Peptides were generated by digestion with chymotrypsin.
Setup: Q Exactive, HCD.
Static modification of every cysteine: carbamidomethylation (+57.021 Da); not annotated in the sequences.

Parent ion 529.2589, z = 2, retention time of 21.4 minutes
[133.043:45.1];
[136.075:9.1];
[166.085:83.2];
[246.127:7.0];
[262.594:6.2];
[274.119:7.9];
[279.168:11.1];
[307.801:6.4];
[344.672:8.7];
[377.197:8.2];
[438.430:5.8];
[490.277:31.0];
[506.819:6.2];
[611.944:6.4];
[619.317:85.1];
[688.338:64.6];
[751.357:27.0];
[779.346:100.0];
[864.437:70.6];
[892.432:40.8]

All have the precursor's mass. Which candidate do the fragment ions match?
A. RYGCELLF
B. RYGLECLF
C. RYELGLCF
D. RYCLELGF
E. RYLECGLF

B. A count of matched b and y ions gives 5 for A, 7 for B, 3 for C, 2 for D and 4 for E.

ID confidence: almost certain, 99%
What each peak is: imm C(cam) = 133.043; imm Y = 136.075; y1 = 166.085; int CL-CO = 246.127; int CL = 274.119; y2 = 279.168; b3 = 377.197; b4 = 490.277; b5 = 619.317; a6 = 751.357; b6 = 779.346; a7 = 864.437; b7 = 892.432